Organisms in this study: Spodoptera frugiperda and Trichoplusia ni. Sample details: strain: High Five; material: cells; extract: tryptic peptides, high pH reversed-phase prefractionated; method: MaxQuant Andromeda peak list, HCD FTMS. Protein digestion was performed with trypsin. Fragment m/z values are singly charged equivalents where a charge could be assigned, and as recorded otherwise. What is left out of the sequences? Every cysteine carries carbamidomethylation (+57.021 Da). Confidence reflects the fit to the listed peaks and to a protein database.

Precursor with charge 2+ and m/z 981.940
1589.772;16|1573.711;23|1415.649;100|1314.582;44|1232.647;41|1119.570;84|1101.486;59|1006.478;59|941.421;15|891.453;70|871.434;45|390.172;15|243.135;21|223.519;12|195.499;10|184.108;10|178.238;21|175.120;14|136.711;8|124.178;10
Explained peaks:
y(1)+: 175.12
y(7)+: 871.43
y(9)+: 1101.49
y(12)+: 1415.65
y(14)+: 1573.71
b(2)+: 243.14
b(3)+: 390.17
ID: LEM[+15.9949]SATNVDDAFSEVYR (90%)
Modifications: oxidation on M3
Calculated mass: 1961.8677 Da
Backbone bonds with an ion: 6 of 16
Precursor neutral mass: 1961.865 Da
Order not fixed by the main ion series: L1-E2, S4-A5, T6-V8, A11-Y16